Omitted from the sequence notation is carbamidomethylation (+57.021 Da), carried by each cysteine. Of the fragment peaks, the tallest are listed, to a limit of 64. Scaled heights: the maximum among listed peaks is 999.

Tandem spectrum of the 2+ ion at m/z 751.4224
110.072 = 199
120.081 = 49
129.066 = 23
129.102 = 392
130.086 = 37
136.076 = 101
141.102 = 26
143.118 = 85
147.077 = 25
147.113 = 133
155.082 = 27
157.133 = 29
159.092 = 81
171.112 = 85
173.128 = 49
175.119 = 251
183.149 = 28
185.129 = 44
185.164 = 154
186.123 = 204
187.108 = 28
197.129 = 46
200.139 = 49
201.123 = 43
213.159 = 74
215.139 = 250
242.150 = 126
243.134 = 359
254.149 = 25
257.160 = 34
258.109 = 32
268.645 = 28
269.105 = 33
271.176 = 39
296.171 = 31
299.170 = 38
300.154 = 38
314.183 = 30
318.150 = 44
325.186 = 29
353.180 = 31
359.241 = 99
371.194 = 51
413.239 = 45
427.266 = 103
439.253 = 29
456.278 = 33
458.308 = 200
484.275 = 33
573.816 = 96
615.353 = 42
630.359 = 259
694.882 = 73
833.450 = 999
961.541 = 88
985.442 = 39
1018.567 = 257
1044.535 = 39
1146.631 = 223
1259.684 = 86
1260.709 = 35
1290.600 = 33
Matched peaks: 129.066 is internal GA, 136.076 is immonium Y, 143.118 is internal LG-CO, 157.133 is internal AI-CO, 171.112 is internal LG, 175.119 is y1, 185.129 is internal AI, 186.123 is internal GK, 215.139 is a2, 242.150 is internal LGA, 243.134 is b2, 257.160 is internal AGK, 271.176 is y2-NH3, 299.170 is internal LGAG, 300.154 is internal ELG, 314.183 is internal GAGK, 359.241 is y3, 371.194 is internal ELGA, 413.239 is b4, 456.278 is a5, 458.308 is y4, 484.275 is b5, 573.816 is y11++, 630.359 is y12++, 694.882 is y13++, 833.450 is y7, 961.541 is y8, 1018.567 is y9, 1044.535 is b10, 1146.631 is y11
Proposed peptides:
* LELGAGKPYDVAIR: almost certain
PTMs: none | Elemental formula: C68H112N18O20 | Monoisotopic mass: 1500.8300 Da | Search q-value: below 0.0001 | Measured neutral mass: 1500.830 Da | Order not shown by the fragments: P8-D10, A12-I13

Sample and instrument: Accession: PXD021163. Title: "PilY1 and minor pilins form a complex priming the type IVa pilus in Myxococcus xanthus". This one is from Myxococcus xanthus DK 1622. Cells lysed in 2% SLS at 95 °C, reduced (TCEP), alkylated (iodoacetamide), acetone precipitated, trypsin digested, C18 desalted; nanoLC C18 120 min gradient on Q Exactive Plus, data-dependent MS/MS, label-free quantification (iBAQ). Sample details: strain: DK1622 derivative. Enzymatic digestion was performed using trypsin.